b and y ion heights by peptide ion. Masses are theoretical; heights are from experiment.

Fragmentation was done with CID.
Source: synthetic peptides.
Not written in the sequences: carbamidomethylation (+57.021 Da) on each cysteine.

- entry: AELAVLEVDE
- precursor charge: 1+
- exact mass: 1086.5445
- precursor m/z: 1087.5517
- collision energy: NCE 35
m/z (Th)   Relative   ion
================================
385.21     2          b_4
484.28     11         b_5
597.36     15         b_6
604.28     10         y_5
703.35     4          y_6
726.40     53         b_7
774.39     2          y_7
825.47     100        b_8
887.47     5          y_8
940.50     40         b_9
1016.51    1          y_9
END

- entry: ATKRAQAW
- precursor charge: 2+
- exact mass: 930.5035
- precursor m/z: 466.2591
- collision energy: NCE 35
m/z (Th)   Relative   ion
================================
173.09     5          b_2
205.10     17         y_1
276.13     14         y_2
301.19     1          b_3
328.70     1          b_6 2+
364.21     17         b_7 2+
380.22     19         y_6 2+
404.19     5          y_3
430.74     12         y_7 2+
457.29     100        b_4
528.33     6          b_5
631.33     9          y_5
656.38     25         b_6
727.42     19         b_7
759.43     9          y_6
END

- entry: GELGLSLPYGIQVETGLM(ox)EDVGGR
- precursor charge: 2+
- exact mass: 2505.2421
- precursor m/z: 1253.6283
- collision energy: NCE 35
m/z (Th)   Relative   ion
================================
388.23     3          y_4
470.26     1          b_5
503.26     2          y_5
557.29     3          b_6
632.30     3          y_6
670.38     9          b_7
779.34     6          y_7
870.42     1          y_16 2+
892.42     3          y_8
918.94     23         y_17 2+
930.49     4          b_9
949.44     15         y_9
975.49     14         y_18 2+
987.51     4          b_10
1019.00    5          y_19 2+
1050.49    16         y_10
1075.54    2          y_20 2+
1100.60    6          b_11
1104.05    7          y_21 2+
1160.60    9          y_22 2+
1179.53    26         y_11
1225.12    3          y_23 2+
1228.66    5          b_12
1278.60    16         y_12
1327.73    8          b_13
1406.66    29         y_13
1456.77    4          b_14
1519.74    5          y_14
1557.82    6          b_15
1576.76    18         y_15
1614.84    1          b_16
1727.92    3          b_17
1739.83    4          y_16
1836.88    100        y_17
1874.96    3          b_18
1949.96    5          y_18
END

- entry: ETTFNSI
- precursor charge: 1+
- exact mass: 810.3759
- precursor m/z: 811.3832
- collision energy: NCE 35
m/z (Th)   Relative   ion
================================
332.15     2          b_3
333.18     16         y_3
479.21     21         b_4
480.25     21         y_4
581.29     31         y_5
593.26     64         b_5
680.29     100        b_6
END

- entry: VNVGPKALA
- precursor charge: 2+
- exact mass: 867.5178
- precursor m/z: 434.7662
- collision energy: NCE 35
m/z (Th)   Relative   ion
================================
203.14     6          y_2
214.12     75         b_2
274.18     2          y_3
313.19     49         b_3
328.21     4          y_7 2+
333.70     2          b_7 2+
370.21     20         b_4
385.23     7          y_8 2+
390.24     58         b_8 2+
402.27     2          y_4
467.26     3          b_5
499.32     31         y_5
556.35     100        y_6
595.36     5          b_6
655.41     65         y_7
666.39     16         b_7
769.46     5          y_8
779.48     41         b_8
END

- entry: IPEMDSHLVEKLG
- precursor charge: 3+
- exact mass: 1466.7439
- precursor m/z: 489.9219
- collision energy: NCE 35
m/z (Th)   Relative   ion
================================
211.14     2          b_2
405.68     7          b_7 2+
441.76     43         y_8 2+
446.26     9          y_4
462.22     12         b_8 2+
471.23     12         b_4
499.27     3          y_9 2+
545.33     9          y_5
564.79     10         y_10 2+
576.27     3          b_10 2+
586.25     14         b_5
629.31     16         y_11 2+
640.32     10         b_11 2+
658.41     7          y_6
677.84     100        y_12 2+
810.35     3          b_7
END

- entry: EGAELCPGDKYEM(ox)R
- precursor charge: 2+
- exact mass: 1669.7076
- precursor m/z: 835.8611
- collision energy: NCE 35
m/z (Th)   Relative   ion
================================
258.11     5          b_3
322.15     8          y_2
387.15     5          b_4
500.24     5          b_5
506.23     8          y_8 2+
529.23     5          b_10 2+
586.25     11         y_9 2+
610.77     5          b_11 2+
614.26     11         y_4
642.79     22         y_10 2+
660.27     14         b_6
675.29     3          b_12 2+
707.31     11         y_11 2+
742.36     49         y_5
771.34     51         y_13 2+
814.34     5          b_8
914.40     5          y_7
929.37     16         b_9
1011.46    100        y_8
1171.49    32         y_9
1220.53    5          b_11
1284.57    8          y_10
1349.57    16         b_12
END

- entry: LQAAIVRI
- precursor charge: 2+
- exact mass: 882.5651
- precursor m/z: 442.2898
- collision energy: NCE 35
m/z (Th)   Relative   ion
================================
132.10     2          y_1
242.15     50         b_2
288.20     7          y_2
313.19     16         b_3
376.74     38         b_7 2+
384.22     9          b_4
385.75     11         y_7 2+
387.27     13         y_3
497.31     7          b_5
500.36     13         y_4
571.39     23         y_5
596.38     3          b_6
642.43     100        y_6
752.48     3          b_7
770.49     2          y_7
END

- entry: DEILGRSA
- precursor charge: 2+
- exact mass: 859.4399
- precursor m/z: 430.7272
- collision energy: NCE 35
m/z (Th)   Relative   ion
================================
177.09     5          y_2
245.08     53         b_2
308.69     12         y_6 2+
333.19     4          y_3
358.16     72         b_3
373.21     3          y_7 2+
386.20     10         b_7 2+
390.21     88         y_4
471.24     58         b_4
503.29     100        y_5
528.27     2          b_5
616.38     51         y_6
684.37     12         b_6
745.42     2          y_7
771.40     3          b_7
END